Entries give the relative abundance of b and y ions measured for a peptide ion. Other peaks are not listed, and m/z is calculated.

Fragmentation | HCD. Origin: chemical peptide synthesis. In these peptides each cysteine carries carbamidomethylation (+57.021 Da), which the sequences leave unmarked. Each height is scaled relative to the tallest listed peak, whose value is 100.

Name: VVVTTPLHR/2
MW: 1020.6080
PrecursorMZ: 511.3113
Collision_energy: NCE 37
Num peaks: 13
175.119 46 y1
199.144 79 b2
261.661 9 y4^2
298.213 4 b3
312.178 14 y2
312.185 14 y5^2
362.709 2 y6^2
425.262 4 y3
522.315 59 y4
623.362 25 y5
724.410 84 y6
823.478 100 y7
922.547 6 y8

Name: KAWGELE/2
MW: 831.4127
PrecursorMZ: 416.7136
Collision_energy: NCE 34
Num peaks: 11
148.060 100 y1
200.139 6 b2
222.124 1 b4^2
261.145 23 y2
286.645 1 b5^2
386.219 12 b3
390.187 1 y3
443.240 8 b4
572.283 49 b5
633.288 1 y5
685.367 14 b6

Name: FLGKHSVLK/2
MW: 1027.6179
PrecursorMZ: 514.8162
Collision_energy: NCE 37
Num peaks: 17
147.113 57 y1
260.197 33 y2
261.160 21 b2
292.182 4 y5^2
318.181 3 b3
335.687 4 b6^2
356.229 3 y6^2
359.265 6 y3
384.740 25 y7^2
441.282 37 y8^2
446.297 25 y4
583.356 49 y5
670.367 12 b6
711.451 8 y6
768.473 100 y7
881.557 14 y8
882.520 14 b8

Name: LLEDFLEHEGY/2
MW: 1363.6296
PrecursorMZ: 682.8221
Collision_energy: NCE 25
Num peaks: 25
182.081 10 y1
227.175 67 b2
239.103 5 y2
356.218 11 b3
368.145 2 y3
447.703 1 y7^2
471.245 10 b4
499.253 1 b8^2
505.204 22 y4
563.774 3 b9^2
569.738 8 y9^2
592.285 5 b10^2
618.313 9 b5
626.280 9 y10^2
634.247 22 y5
731.397 4 b6
747.331 25 y6
860.440 2 b7
894.399 19 y7
997.499 3 b8
1009.426 38 y8
1126.542 3 b9
1138.469 100 y9
1183.563 5 b10
1251.553 15 y10

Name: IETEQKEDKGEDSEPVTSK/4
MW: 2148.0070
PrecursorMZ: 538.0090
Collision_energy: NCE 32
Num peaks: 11
147.113 43 y1
234.145 21 y2
243.134 50 b2
266.160 66 y5^2
335.193 35 y3
531.314 100 y5
636.301 88 y17^3
679.315 68 y18^3
747.388 22 y7
809.858 22 b14^2
862.415 16 y8

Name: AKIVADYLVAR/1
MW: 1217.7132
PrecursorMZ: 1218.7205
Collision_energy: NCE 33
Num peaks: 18
175.119 20 y1
200.139 8 b2
246.156 6 y2
313.223 5 b3
345.224 4 y3
412.292 7 b4
458.309 5 y4
483.329 6 b5
598.356 7 b6
621.372 100 y5
736.399 6 y6
761.419 12 b7
807.436 3 y7
874.503 13 b8
906.504 3 y8
973.572 10 b9
1019.588 2 y9
1044.609 6 b10

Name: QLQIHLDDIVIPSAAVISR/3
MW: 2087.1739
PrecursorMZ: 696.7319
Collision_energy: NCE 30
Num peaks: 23
175.119 3 y1
242.150 2 b2
262.151 1 y2
375.235 3 y3
400.735 32 y8^2
457.277 4 y9^2
474.303 4 y4
482.248 12 b8^2
538.790 9 b9^2
545.341 6 y5
588.325 3 b10^2
616.378 9 y6
620.352 2 b5
703.410 14 y7
733.436 2 b6
800.462 100 y8
848.462 1 b7
913.547 10 y9
963.489 12 b8
1012.615 3 y10
1076.573 17 b9
1175.642 20 b10
1288.726 5 b11

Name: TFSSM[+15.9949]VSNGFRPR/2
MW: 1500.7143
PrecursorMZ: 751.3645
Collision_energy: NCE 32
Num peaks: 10
175.119 100 y1
249.123 39 b2
272.172 38 y2
336.155 10 b3
417.222 6 y7^2
627.306 13 y11^2
632.363 10 y5
833.438 12 y7
932.506 9 y8
1166.573 12 y10

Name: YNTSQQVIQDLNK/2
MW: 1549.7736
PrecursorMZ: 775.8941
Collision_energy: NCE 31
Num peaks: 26
147.113 14 y1
261.156 49 y2
278.114 100 b2
365.708 1 y6^2
374.240 28 y3
379.161 30 b3
466.193 4 b4
489.267 52 y4
543.301 2 y9^2
586.817 1 y10^2
594.252 6 b5
617.325 66 y5
637.341 1 y11^2
694.362 3 y12^2
722.310 9 b6
730.409 99 y6
821.379 7 b7
829.478 59 y7
934.463 3 b8
957.536 48 y8
1062.521 1 b9
1085.595 26 y9
1172.627 46 y10
1177.548 2 b10
1273.675 37 y11
1387.718 4 y12

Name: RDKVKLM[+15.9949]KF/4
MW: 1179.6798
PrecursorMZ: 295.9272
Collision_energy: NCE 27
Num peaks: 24
166.086 18 y1
200.619 1 b3^2
247.497 2 b6^3
250.153 9 b4^2
261.160 2 y6^3
272.135 100 b2
277.654 2 y4^2
294.181 23 y2
296.509 2 b7^3
303.858 3 y7^3
314.200 11 b5^2
339.208 6 b8^3
341.701 30 y5^2
342.200 12 y8^3
370.742 5 b6^2
391.236 24 y6^2
400.230 28 b3
441.217 9 y3
444.260 4 b7^2
455.283 2 y7^2
499.299 8 b4
554.301 19 y4
627.394 2 b5
682.396 9 y5

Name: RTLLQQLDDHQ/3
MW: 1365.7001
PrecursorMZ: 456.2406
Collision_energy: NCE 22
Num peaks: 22
147.076 2 y1
186.124 1 b3^2
242.666 10 b4^2
258.156 2 b2
284.135 8 y2
306.695 38 b5^2
314.140 10 y5^2
370.724 22 b6^2
371.240 72 b3
378.170 6 y6^2
399.162 11 y3
427.266 6 b7^2
442.199 5 y7^2
484.324 100 b4
498.741 1 y8^2
514.189 79 y4
610.823 1 b10^2
612.383 43 b5
627.273 67 y5
740.441 32 b6
755.332 34 y6
883.390 3 y7